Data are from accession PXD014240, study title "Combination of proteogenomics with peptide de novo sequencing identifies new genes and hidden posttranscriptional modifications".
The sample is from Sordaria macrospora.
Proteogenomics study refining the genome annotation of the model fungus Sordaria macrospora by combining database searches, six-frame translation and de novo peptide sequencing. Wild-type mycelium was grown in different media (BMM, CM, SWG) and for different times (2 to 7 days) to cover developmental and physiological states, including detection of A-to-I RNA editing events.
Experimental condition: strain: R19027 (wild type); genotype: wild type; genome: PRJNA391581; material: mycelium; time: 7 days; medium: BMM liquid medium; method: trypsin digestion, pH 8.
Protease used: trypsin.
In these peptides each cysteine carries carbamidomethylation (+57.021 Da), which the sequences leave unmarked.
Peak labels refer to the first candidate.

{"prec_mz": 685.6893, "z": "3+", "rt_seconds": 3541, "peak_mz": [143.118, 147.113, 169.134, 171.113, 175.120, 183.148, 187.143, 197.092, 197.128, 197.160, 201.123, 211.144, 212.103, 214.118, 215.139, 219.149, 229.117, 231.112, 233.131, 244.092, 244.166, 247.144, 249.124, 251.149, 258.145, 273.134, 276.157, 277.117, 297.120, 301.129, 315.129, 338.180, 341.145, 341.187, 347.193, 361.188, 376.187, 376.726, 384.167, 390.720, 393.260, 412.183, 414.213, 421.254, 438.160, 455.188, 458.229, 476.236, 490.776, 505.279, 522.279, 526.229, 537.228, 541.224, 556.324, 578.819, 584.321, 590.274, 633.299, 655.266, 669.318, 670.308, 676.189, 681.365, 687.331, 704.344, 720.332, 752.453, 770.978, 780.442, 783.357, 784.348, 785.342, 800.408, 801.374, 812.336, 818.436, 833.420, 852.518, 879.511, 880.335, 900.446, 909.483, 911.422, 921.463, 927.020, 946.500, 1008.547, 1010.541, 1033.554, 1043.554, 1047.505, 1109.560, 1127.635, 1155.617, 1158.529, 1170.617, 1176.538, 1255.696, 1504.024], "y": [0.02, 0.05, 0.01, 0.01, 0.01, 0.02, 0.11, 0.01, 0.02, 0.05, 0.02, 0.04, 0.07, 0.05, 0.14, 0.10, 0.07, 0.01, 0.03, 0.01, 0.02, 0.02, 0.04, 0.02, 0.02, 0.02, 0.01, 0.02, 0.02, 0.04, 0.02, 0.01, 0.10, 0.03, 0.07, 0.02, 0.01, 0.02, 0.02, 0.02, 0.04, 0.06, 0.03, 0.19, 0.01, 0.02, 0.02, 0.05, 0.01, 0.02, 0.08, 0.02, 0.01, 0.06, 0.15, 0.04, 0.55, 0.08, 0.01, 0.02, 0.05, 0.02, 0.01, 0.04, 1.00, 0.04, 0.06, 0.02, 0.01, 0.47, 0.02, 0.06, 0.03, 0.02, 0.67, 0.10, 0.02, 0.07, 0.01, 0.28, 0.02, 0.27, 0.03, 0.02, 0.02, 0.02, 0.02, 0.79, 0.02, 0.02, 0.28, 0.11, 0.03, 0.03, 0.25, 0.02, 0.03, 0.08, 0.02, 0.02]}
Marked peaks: 143.118 = a2, 147.113 = y1, 169.134 = int PV-CO, 171.113 = b2, 197.128 = int PV, 201.123 = int VE-CO, 212.103 = int NP, 214.118 = int VN, 219.149 = int FV-CO, 229.117 = int VE, 244.092 = int NE, 247.144 = int FV, 249.124 = int EF-CO, 251.149 = int LH, 258.145 = y2-H2O, 273.134 = int HY-CO, 276.157 = y2, 277.117 = int EF, 297.120 = int NEA-H2O, 301.129 = int HY, 315.129 = int NEA, 341.145 = int PNE, 341.187 = b6++, 347.193 = y3, 361.188 = int FVN, 376.187 = int VEF, 390.720 = b7++, 393.260 = a4, 412.183 = int PNEA, 414.213 = int LHY, 421.254 = b4, 455.188 = int NPNE, 458.229 = y4-H2O, 476.236 = y4, 541.224 = int PNEAE, 556.324 = a5, 584.321 = b5, 590.274 = y5, 669.318 = y6-H2O, 670.308 = y6-NH3, 681.365 = b6, 687.331 = y6, 780.442 = b7, 783.357 = y7-H2O, 784.348 = y7-NH3, 801.374 = y7, 879.511 = b8, 900.446 = y8, 1008.547 = b9, 1047.505 = y9, 1155.617 = b10, 1158.529 = y10-H2O, 1176.538 = y10
Putative peptide: AVLHYPVVEFVNPNEAEK
Est. probability: 99%
Also possible: none
PTMs: none | Calculated mass: 2054.0473 Da | Matched intensity: 79% | Bonds covered: 15 of 17 | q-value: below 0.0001 | Source protein: F-box domain-containing protein (SMACR_03155, A0A8S8ZZM6) | Protein positions: 429-446 | Organism: Sordaria macrospora | Residues the ladder does not order: A1-V2, L3-H4